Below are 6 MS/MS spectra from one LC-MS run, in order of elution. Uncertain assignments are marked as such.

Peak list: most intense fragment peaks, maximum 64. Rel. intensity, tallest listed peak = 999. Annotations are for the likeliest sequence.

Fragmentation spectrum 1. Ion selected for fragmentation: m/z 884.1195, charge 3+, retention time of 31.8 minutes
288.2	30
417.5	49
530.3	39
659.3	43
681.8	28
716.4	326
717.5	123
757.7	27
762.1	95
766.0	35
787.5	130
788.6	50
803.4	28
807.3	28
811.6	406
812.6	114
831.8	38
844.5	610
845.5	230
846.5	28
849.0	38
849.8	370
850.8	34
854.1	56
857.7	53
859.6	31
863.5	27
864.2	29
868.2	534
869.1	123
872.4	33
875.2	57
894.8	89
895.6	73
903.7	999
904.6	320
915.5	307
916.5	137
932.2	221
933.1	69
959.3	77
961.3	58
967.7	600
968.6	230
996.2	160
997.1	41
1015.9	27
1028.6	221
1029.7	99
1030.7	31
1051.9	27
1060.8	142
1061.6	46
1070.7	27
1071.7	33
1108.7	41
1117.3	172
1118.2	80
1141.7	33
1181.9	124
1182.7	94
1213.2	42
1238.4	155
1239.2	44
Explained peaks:
288.2,y2+ +LR
530.3,y4+ +IE
659.3,y5+ +E
716.4,y6+ +G
787.5,y7+ +A
844.5,y8+ +G
915.5,y9+ +A
1028.6,y10+ +I
864.2,y16++
681.8,b12++
762.1,b13++ +C[Carbamidomethyl]
811.6,b14++ +V
868.2,b15++ +I
903.7,b16++ +A
932.2,b17++ +G
967.7,b18++ +A
996.2,b19++ +G
1117.3,b21++ +EI
1181.9,b22++ +E
1238.4,b23++ +L
894.8,b16-H2O++ or b16-NH3++
1060.8,b20++ or y20-NH3++
717.5,y6+ M+1
788.6,y7+ M+1
845.5,y8+ M+1
916.5,y9+ M+1
1029.7,y10+ M+1
Sequence: KPWTAHTTNPVEC[Carbamidomethyl]VIAGAGEIELR picked at isotope +1 - 98%

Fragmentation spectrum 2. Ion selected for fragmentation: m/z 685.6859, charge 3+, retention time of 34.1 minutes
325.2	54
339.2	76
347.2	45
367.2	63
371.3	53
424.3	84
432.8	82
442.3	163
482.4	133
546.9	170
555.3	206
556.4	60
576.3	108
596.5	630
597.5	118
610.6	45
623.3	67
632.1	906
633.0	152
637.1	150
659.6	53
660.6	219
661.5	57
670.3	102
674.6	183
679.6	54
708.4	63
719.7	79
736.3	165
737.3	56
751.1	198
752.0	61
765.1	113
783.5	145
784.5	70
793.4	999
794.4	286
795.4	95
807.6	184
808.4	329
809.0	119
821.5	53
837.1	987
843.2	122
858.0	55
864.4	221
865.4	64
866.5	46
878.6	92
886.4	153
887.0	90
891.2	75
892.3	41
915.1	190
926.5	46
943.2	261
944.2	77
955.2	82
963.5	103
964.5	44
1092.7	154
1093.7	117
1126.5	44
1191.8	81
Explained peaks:
347.2,y3+ +AEK
576.3,y5+ +NN[Deamidated]
736.3,y6+ +C[Carbamidomethyl]
793.4,y7+ +G
864.4,y8+ +A
432.8,y8++
963.5,y9+ +V
482.4,y9++
637.1,y12++ +PLV
751.1,y14++ +DL
807.6,y15++ +I
843.2,y16++ +A
878.6,y17++ +A
943.2,y18++ +E
371.3,b4+
442.3,b5+ +A
555.3,b6+ +I
670.3,b7+ +D
783.5,b8+ +L
1092.7,b11+ +PLV
546.9,b11++
1191.8,b12+ +V
596.5,b12++
632.1,b13++ +A
660.6,b14++ +G
955.2,b19++
424.3,b5-H2O+
556.4,b6+ M+1
737.3,y6+ M+1
784.5,b8+ M+1
794.4,y7+ M+1
865.4,y8+ M+1
964.5,y9+ M+1
1093.7,b11+ M+1
Sequence: AVEAAIDLPLVVAGC[Carbamidomethyl]NN[Deamidated]AEK - 55%; else AVEAAIDLPLVVAGC[Carbamidomethyl]N[Deamidated]NAEK - 45%
Too few site-determining ions to place the modification firmly.

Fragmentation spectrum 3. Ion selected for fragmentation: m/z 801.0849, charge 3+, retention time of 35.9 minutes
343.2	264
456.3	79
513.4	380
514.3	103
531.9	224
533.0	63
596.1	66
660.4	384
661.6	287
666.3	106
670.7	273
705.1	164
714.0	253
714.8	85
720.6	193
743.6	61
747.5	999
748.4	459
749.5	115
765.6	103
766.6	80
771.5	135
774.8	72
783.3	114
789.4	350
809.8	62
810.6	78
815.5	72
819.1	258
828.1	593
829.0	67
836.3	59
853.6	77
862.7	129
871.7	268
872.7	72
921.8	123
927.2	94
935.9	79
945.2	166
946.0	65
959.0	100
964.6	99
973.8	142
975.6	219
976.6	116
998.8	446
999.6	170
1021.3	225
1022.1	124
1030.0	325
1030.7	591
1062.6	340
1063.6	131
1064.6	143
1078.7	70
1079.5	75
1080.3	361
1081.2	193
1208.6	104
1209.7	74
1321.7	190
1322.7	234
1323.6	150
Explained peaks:
343.2,y3+ +PAR
456.3,y4+ +L
513.4,y5+ +G
660.4,y6+ +F
747.5,y7+ +S
975.6,y9+ +N[Deamidated]I
1062.6,y10+ +S
531.9,y10++
836.3,y16++
998.8,y19++ +PDI
666.3,y19+++
1080.3,y20++ +Y
720.6,y20+++
670.7,b12++
714.0,b13++ +S
771.5,b14++ +N[Deamidated]
828.1,b15++ +I
871.7,b16++ +S
945.2,b17++ +F
973.8,b18++ +G
1030.0,b19++ +L
1078.7,b20++ +P
1064.6,b9-H2O+
1208.6,b11-H2O+
1321.7,b12-H2O+
705.1,b13-H2O++
819.1,b15-H2O++
862.7,b16-H2O++
964.6,b18-H2O++
1021.3,b19-H2O++
514.3,y5+ M+1
748.4,y7+ M+1
976.6,y9+ M+1
1063.6,y10+ M+1
1209.7,b11-H2O+ M+1
Sequence: EIYPDIHITSGLSN[Deamidated]ISFGLPAR - 98%

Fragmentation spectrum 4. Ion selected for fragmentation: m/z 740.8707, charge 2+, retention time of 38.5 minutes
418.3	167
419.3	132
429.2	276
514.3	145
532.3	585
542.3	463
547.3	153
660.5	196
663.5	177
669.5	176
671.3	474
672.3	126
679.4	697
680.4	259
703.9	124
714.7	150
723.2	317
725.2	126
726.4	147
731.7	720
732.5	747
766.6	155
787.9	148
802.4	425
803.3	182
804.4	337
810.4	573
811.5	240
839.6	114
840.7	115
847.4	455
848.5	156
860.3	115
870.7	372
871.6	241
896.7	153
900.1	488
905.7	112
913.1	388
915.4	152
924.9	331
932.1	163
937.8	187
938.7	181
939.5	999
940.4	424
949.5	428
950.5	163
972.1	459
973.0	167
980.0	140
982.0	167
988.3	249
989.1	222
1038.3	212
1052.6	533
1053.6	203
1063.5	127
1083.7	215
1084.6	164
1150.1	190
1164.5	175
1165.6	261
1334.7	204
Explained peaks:
418.3,y4+
532.3,y5+ +N
679.4,y6+ +F
810.4,y7+ +M
939.5,y8+ +E
1052.6,y9+ +L
1165.6,y10+ +L
429.2,b4+
542.3,b5+ +L
671.3,b6+ +E
802.4,b7+ +M
949.5,b8+ +F
1063.5,b9+ +N
1164.5,b10+ +T
1334.7,b12+ +GL
514.3,a5+ or y5-H2O+
731.7,precursor-H2O++
672.3,b6+ M+1
680.4,y6+ M+1
803.3,b7+ M+1
811.5,y7+ M+1
940.4,y8+ M+1
950.5,b8+ M+1
1053.6,y9+ M+1
Sequence: N[Deamidated]AELLEMFNTGLK - 95%

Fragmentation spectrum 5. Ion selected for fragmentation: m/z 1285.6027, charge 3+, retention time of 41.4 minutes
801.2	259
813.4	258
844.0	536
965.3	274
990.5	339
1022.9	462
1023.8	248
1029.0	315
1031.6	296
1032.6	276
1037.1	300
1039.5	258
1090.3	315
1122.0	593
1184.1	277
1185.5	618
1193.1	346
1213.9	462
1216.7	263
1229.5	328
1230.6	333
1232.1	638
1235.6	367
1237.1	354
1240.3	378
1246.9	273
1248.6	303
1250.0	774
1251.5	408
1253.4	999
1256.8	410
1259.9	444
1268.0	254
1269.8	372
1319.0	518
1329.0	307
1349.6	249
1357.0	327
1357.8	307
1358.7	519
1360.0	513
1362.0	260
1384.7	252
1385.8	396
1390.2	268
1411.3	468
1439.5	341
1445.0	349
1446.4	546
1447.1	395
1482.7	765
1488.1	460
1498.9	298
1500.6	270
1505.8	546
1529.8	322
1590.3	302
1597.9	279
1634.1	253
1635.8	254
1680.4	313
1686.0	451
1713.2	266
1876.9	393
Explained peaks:
1686.0,y16+
1037.1,y19++ +QC[Carbamidomethyl]V
1216.7,y22++ +DDE
1482.7,y28++
1634.1,y31++ +GFV
1240.3,b24++
1411.3,b27++ +NDL
Sequence: N[Deamidated]ASVSQGFVDAGAAFDDEQC[Carbamidomethyl]VPVLNDLTIDGDTATLK - 30%; else NASVSQ[Deamidated]GFVDAGAAFDDEQC[Carbamidomethyl]VPVLNDLTIDGDTATLK - 15%; else another sequence or form - 55%
Too few site-determining ions to place the modification firmly.

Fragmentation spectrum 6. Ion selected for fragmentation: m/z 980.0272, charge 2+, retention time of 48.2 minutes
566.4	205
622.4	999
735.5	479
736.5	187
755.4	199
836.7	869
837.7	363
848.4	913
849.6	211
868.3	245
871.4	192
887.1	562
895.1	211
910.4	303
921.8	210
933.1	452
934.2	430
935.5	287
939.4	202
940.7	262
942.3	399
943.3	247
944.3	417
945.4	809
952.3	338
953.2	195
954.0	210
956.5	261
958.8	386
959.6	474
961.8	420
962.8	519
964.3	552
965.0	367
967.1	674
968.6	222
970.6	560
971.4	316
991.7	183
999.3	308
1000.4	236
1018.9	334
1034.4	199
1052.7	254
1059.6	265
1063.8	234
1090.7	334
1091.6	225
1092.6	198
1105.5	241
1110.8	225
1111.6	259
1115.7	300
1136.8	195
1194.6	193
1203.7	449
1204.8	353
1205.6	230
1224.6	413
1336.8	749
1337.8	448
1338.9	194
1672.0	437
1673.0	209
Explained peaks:
622.4,y6+
735.5,y7+ +L
848.4,y8+ +I
961.8,y9+ +I
1090.7,y10+ +E
1203.7,y11+ +L
1672.0,y15+
836.7,y15++
887.1,y16++ +T
755.4,b7+
868.3,b8+ +L
1110.8,b10+ +EI
1336.8,b12+ +IL
970.6,precursor-H2O++
736.5,y7+ M+1
849.6,y8+ M+1
1091.6,y10+ M+1
1204.8,y11+ M+1
1337.8,b12+ M+1
1673.0,y15+ M+1
Sequence: GQTPEEILEIILGDFGVK picked at isotope +1 - 90%

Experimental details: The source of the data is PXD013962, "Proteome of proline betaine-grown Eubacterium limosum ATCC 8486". Organism: Eubacterium limosum. The study asks which enzymes let the human gut acetogen Eubacterium limosum demethylate proline betaine to N-methyl proline. Cells grown on defined medium with proline betaine were profiled by proteomics, and the proteomes were compared with lactate-grown cells to find the proline betaine:tetrahydrofolate methyltransferase system. Conditions of this sample: strain: ATCC 8486; material: cells; medium: defined medium with 50 mM proline betaine; treatment: growth substrate proline betaine. Protease: trypsin. Analysis was carried out on Orbitrap Fusion. Fragments were measured at unit resolution, so match them within 0.5 m/z.